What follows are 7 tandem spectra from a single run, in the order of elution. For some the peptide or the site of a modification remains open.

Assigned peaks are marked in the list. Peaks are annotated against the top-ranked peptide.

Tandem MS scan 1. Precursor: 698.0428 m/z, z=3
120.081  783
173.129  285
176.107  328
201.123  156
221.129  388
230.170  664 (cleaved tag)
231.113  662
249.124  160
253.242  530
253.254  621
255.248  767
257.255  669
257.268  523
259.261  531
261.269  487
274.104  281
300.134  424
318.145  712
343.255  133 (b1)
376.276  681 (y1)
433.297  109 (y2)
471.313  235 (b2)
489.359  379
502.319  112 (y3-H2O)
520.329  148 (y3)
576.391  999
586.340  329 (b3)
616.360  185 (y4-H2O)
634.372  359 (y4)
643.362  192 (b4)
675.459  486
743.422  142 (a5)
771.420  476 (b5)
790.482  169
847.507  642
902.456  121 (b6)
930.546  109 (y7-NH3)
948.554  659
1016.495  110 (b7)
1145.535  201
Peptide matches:
* [+229.1629]-LQN[+0.9840]GQMNEVTLNSGK[+229.1629] (99%)
Mods: a TMT 6/10/11-plex tag on the N-terminus, deamidation on N3 and a TMT 6/10/11-plex tag on K15
Precursor error: +1.4 ppm
Bond coverage: 11 of 14
Order taken from the database: E8-L11

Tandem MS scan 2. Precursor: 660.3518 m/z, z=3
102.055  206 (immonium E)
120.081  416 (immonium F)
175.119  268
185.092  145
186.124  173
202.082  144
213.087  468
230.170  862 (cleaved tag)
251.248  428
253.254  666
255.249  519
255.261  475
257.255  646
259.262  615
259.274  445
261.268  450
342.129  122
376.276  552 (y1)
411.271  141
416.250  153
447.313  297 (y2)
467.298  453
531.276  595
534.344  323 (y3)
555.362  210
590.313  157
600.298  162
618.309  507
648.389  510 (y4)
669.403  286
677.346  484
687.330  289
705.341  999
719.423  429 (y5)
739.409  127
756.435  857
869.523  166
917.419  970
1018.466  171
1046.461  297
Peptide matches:
* ISQNGAESFINVANSAK[+229.1629] (90%)
Mods: a TMT 6/10/11-plex tag on K17
Precursor error: +0.7 ppm
Bond coverage: 5 of 16
Order taken from the database: I1-V12

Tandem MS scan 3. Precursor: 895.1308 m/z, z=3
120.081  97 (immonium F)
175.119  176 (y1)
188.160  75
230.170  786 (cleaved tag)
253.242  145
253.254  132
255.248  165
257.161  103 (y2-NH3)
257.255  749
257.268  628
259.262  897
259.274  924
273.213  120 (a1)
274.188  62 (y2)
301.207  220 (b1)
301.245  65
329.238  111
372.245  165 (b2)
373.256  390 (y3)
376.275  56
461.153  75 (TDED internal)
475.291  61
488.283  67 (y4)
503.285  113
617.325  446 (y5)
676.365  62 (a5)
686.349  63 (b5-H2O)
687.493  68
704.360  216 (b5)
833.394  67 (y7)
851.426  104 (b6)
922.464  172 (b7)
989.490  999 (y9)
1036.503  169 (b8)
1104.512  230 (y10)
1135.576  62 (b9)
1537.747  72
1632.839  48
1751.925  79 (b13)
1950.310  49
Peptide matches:
* [+229.1629]-AAM[+15.9949]NAFANVSK[+229.1629]N[+0.9840]GVTDEDVVR (90%)
Mods: a TMT 6/10/11-plex tag on the N-terminus, oxidation on M3, a TMT 6/10/11-plex tag on K11 and deamidation on N12
Precursor error: +0.6 ppm
Bond coverage: 16 of 20
Order taken from the database: M3-A5, S10-K11, T15-D16

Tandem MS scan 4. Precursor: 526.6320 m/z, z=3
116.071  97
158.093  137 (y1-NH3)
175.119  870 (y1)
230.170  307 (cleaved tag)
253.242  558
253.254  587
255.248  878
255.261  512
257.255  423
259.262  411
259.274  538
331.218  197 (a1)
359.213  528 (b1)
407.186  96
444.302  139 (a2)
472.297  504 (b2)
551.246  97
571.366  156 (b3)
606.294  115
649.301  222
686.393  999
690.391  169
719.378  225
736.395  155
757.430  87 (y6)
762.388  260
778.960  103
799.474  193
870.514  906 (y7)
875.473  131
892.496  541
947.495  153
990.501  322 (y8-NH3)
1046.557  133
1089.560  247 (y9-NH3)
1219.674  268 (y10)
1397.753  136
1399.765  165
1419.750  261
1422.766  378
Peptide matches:
* [+229.1629]-ELVDILQNQVR and a sodium ion in place of a proton (+21.982 Da), position not fixed by the fragments (90%)

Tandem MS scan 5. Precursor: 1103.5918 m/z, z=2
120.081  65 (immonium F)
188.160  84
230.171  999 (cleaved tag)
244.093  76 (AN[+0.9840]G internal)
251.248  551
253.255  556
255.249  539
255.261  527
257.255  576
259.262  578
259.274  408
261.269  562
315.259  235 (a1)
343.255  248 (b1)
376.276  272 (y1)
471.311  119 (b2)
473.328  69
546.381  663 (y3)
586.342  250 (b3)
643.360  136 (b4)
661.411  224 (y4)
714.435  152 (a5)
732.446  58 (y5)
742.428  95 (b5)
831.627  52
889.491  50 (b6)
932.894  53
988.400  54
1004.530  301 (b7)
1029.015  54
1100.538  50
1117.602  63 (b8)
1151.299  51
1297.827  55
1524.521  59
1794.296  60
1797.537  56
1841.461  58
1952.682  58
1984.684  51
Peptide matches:
* [+229.1629]-IQDGVFDINNEAN[+0.9840]GIK[+229.1629] (90%)
Mods: a TMT 6/10/11-plex tag on the N-terminus, deamidation on N13 and a TMT 6/10/11-plex tag on K16
Precursor error: +0.3 ppm
Bond coverage: 12 of 15
Order taken from the database: N9-E11, G14-I15

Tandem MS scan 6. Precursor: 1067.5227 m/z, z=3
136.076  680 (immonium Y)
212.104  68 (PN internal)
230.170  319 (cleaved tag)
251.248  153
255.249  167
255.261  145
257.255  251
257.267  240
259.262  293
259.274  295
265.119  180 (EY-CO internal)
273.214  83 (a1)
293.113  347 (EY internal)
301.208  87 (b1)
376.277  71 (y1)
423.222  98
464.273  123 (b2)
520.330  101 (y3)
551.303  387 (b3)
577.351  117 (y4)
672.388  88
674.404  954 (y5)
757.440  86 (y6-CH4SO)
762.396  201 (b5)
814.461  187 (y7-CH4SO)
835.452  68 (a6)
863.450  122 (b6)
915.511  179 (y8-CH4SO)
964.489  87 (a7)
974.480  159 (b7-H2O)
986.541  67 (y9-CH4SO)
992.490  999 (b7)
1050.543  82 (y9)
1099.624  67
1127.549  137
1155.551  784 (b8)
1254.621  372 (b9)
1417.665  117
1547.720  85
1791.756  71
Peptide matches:
* [+229.1629]-AYSPNTEYVYEYEAQLATGM[+15.9949]PGGSK[+229.1629] (75%)

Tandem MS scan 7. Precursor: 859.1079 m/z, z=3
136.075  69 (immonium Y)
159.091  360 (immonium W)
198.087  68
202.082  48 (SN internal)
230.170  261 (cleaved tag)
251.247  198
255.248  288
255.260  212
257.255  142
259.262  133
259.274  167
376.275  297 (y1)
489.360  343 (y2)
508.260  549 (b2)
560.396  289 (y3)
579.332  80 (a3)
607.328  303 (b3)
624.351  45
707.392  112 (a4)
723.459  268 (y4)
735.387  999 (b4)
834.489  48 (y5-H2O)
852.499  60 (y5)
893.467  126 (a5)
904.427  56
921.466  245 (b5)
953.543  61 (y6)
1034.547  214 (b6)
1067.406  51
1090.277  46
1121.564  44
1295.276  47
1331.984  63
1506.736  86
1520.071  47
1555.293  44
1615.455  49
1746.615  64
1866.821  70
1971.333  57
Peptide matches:
* [+229.1629]-YDVQWLSN[+0.9840]GQSNTEYALK[+229.1629] (70%)
* [+229.1629]-YDVQWLSNGQSN[+0.9840]TEYALK[+229.1629] (15%)
* [+229.1629]-YDVQWLSNGQ[+0.9840]SNTEYALK[+229.1629] (5%)

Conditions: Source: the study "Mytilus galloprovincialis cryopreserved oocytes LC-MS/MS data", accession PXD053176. The analysed material came from Mytilus galloprovincialis. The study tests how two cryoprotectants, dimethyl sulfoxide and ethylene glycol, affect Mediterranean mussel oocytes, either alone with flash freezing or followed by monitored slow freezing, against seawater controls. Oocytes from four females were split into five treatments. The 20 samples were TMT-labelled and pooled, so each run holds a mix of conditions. Sample conditions: material: oocytes; multiplexed conditions: seawater control, DMSO 1.5 M, ethylene glycol 1.5 M, each cryoprotectant with flash freezing or monitored slow freezing; fraction: 4. The proteins were cleaved with trypsin. Instrument of acquisition: LTQ Orbitrap Elite.